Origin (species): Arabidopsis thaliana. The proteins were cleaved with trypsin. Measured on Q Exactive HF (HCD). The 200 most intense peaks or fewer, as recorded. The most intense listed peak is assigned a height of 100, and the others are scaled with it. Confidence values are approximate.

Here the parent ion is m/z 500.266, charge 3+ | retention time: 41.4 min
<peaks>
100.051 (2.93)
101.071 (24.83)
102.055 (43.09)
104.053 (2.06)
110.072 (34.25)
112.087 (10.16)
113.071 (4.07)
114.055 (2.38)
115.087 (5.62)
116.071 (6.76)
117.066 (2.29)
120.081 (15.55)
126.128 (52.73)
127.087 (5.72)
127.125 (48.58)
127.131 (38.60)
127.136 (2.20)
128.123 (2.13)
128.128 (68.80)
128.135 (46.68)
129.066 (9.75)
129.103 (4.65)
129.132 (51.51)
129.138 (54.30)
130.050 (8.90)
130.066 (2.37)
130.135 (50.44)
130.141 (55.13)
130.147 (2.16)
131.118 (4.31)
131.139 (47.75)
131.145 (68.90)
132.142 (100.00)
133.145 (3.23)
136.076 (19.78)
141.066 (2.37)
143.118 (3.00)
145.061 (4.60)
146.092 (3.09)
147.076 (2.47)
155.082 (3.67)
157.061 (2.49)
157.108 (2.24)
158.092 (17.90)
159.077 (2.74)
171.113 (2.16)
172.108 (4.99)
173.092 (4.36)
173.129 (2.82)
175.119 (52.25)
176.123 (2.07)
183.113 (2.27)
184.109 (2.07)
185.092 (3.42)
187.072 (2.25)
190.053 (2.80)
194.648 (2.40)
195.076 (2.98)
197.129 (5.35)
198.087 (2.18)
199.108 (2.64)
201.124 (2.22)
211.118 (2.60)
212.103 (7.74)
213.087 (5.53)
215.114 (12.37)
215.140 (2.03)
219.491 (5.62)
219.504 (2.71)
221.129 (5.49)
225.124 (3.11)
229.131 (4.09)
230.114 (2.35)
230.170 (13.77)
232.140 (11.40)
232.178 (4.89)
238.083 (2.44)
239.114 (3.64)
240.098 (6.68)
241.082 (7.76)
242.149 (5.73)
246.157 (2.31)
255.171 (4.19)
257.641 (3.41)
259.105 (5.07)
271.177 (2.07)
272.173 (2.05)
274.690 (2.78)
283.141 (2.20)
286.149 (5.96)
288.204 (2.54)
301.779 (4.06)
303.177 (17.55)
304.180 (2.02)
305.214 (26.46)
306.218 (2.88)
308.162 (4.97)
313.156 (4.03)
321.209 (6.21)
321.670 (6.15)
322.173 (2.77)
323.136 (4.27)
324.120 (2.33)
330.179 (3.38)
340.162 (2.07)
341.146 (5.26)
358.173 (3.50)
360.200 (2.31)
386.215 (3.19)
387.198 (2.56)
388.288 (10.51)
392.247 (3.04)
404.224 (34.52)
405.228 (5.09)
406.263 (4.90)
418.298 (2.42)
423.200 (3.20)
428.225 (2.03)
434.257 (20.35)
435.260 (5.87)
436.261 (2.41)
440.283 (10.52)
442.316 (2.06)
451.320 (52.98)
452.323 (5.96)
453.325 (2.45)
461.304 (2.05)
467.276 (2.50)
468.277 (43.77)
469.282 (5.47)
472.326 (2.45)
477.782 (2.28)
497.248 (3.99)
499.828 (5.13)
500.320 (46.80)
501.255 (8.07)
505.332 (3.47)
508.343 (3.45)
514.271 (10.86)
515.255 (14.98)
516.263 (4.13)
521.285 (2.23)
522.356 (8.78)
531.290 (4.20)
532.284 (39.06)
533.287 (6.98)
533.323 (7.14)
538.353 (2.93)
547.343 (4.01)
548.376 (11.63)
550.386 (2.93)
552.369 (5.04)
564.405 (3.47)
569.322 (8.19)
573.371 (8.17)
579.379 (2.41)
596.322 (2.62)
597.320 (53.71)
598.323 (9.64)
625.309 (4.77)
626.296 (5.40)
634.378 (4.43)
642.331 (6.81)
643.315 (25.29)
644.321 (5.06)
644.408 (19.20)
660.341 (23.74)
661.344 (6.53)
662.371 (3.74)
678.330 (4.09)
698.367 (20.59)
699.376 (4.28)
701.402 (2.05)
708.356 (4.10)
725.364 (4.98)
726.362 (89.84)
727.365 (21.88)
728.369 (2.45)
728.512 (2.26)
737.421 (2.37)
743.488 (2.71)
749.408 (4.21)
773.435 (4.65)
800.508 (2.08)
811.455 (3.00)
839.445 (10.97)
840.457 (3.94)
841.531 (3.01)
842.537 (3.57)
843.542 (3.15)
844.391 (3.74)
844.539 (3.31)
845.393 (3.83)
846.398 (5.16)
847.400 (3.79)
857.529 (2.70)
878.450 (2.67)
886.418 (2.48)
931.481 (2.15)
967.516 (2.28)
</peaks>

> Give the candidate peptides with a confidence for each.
{"[TMTpro]-YEELQQTAGR": "99%"}

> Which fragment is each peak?
101.07 -> Q immonium, 102.06 -> E immonium, 112.09 -> R-NH3 immonium, 126.13 -> tag reporter, 127.13 -> tag reporter, 127.13 -> tag reporter, 127.14 -> tag reporter, 128.12 -> tag reporter, 128.13 -> tag reporter, 128.14 -> tag reporter, 129.07 -> AG internal, 129.13 -> tag reporter, 129.14 -> tag reporter, 130.14 -> tag reporter, 130.14 -> tag reporter, 130.15 -> tag reporter, 131.14 -> tag reporter, 131.15 -> tag reporter, 132.14 -> tag reporter, 133.15 -> tag reporter, 136.08 -> Y immonium, 155.08 -> TA-H2O internal, 157.11 -> y1-H2O+, 158.09 -> y1-NH3+, 173.09 -> TA internal, 175.12 -> y1+, 176.12 -> y1+ 13C, 212.10 -> QT-H2O internal, 215.11 -> y2-NH3+, 230.11 -> QT internal, 232.14 -> y2+, 242.15 -> LQ internal, 257.64 -> y5-H2O++, 286.15 -> y3-NH3+, 303.18 -> y3+, 304.18 -> y3+ 13C, 305.21 -> whole tag, 306.22 -> whole tag 13C, 321.67 -> y6-H2O++, 322.17 -> y6-H2O++ 13C, 340.16 -> QQT-H2O internal, 358.17 -> QQT internal, 386.22 -> y4-H2O+, 387.20 -> y4-NH3+, 404.22 -> y4+, 405.23 -> y4+ 13C, 440.28 -> a1+, 468.28 -> b1+, 469.28 -> b1+ 13C, 514.27 -> y5-H2O+, 515.26 -> y5-NH3+, 532.28 -> y5+, 533.29 -> y5+ 13C, 569.32 -> a2+, 597.32 -> b2+, 598.32 -> b2+ 13C, 642.33 -> y6-H2O+, 643.32 -> y6-NH3+, 644.32 -> y6-NH3+ 13C, 660.34 -> y6+, 661.34 -> y6+ 13C, 698.37 -> a3+, 699.38 -> a3+ 13C, 708.36 -> b3-H2O+, 726.36 -> b3+, 727.37 -> b3+ 13C, 728.37 -> b3+ 13C2, 811.46 -> a4+, 839.45 -> b4+

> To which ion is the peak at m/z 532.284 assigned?
Assignment for m/z 532.284: y5+, i.e. the last 5 residues (QTAGR), charge 1+.

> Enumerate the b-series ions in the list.
b1, b2, b3 and b4.